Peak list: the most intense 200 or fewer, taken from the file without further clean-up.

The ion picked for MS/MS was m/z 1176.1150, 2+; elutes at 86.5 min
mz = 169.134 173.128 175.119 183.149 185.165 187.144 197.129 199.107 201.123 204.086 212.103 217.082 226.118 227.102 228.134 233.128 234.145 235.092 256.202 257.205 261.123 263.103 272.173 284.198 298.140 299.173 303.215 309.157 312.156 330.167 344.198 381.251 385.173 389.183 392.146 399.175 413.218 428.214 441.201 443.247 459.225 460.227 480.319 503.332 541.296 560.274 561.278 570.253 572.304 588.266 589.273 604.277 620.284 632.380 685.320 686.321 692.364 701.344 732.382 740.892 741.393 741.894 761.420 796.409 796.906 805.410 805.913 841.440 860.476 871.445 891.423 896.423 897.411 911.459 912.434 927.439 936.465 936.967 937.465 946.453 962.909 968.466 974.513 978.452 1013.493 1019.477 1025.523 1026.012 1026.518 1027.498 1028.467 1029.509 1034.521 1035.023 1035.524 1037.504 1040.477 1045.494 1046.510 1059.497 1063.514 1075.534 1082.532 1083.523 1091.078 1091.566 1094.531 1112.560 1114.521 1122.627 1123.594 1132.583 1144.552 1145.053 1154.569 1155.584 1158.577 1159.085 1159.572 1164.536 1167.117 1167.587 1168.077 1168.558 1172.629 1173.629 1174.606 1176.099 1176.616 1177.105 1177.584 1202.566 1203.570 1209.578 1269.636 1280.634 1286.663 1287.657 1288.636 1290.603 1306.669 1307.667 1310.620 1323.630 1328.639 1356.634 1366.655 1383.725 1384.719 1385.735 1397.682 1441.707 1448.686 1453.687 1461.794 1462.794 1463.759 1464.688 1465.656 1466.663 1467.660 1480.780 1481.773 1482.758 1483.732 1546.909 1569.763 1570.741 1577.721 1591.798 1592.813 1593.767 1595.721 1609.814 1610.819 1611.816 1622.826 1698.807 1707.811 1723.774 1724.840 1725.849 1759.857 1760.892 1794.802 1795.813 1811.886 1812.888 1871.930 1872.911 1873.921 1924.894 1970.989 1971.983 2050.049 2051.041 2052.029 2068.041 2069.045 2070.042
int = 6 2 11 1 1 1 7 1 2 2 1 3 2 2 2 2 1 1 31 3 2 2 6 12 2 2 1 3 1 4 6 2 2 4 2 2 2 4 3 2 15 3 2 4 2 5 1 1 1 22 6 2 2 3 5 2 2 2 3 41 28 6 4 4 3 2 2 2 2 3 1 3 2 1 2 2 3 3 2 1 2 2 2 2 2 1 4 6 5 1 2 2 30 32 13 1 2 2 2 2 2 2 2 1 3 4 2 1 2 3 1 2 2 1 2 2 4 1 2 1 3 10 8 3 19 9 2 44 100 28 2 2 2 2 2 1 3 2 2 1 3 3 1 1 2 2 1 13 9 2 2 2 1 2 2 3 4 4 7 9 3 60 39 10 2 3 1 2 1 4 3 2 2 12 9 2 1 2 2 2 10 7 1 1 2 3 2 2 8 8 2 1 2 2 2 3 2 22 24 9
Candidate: [+57.0215]-ILPVFDEPPNPTNVEESLKR (confidence 80%)
Observed mass: 2350.215 Da
Peak assignments:
- 169.134: int. PV-CO
- 173.128: int. SL-CO
- 175.119: y(1)
- 197.129: int. PV
- 199.107: int. PT
- 201.123: int. SL
- 212.103: int. PN
- 217.082: int. ES
- 227.102: int. EP
- 256.202: a(2)
- 257.205: a(2) 13C
- 263.103: int. FD
- 284.198: b(2)
- 303.215: y(2)
- 309.157: int. PPN
- 312.156: int. ESL-H2O
- 330.167: int. ESL
- 344.198: int. PVF
- 381.251: b(3)
- 392.146: int. FDE
- 459.225: int. PVFD
- 460.227: int. PVFD 13C
- 480.319: b(4)
- 503.332: y(4)
- 588.266: int. PVFDE
- 589.273: int. PVFDE 13C
- 632.380: y(5)
- 685.320: int. PVFDEP
- 686.321: int. PVFDEP 13C
- 692.364: y(12) 2+
- 732.382: y(13)-NH3 2+
- 740.892: y(13) 2+
- 741.393: y(13) 2+ 13C
- 741.894: y(13) 2+ 13C2
- 761.420: y(6)
- 796.409: y(14)-H2O 2+
- 796.906: y(14)-H2O 2+ 13C
- 805.410: y(14) 2+
- 805.913: y(14) 2+ 13C
- 860.476: y(7)
- 871.445: b(7)
- 936.465: y(16) 2+
- 936.967: y(16) 2+ 13C
- 937.465: y(16) 2+ 13C2
- 974.513: y(8)
- 1025.523: y(18)-H2O 2+
- 1026.012: y(18)-NH3 2+
- 1026.518: y(18)-NH3 2+ 13C
- 1034.521: y(18) 2+
- 1035.023: y(18) 2+ 13C
- 1035.524: y(18) 2+ 13C2
- 1091.078: y(19) 2+
- 1167.117: prec-H2O 2+
- 1167.587: prec-NH3 2+
- 1172.629: y(10)
- 1173.629: y(10) 13C
- 1269.636: y(11)-NH3
- 1286.663: y(11)
- 1287.657: y(11) 13C
- 1383.725: y(12)
- 1384.719: y(12) 13C
- 1463.759: y(13)-NH3
- 1480.780: y(13)
- 1481.773: y(13) 13C
- 1591.798: y(14)-H2O
- 1592.813: y(14)-H2O 13C
- 1609.814: y(14)
- 1610.819: y(14) 13C
- 1611.816: y(14) 13C2
- 1707.811: y(15)-NH3
- 1724.840: y(15)
- 1725.849: y(15) 13C
- 1871.930: y(16)
- 1970.989: y(17)
- 1971.983: y(17) 13C
- 2050.049: y(18)-H2O
- 2051.041: y(18)-NH3
- 2052.029: y(18)-NH3 13C
- 2068.041: y(18)
- 2069.045: y(18) 13C
- 2070.042: y(18) 13C2

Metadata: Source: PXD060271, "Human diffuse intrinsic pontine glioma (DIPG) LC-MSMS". Organism: Homo sapiens. Recorded for this sample: material: cells; extract: anti-Flag immunoprecipitation. The protease here was trypsin. Instrument: Q Exactive HF; fragmentation: HCD.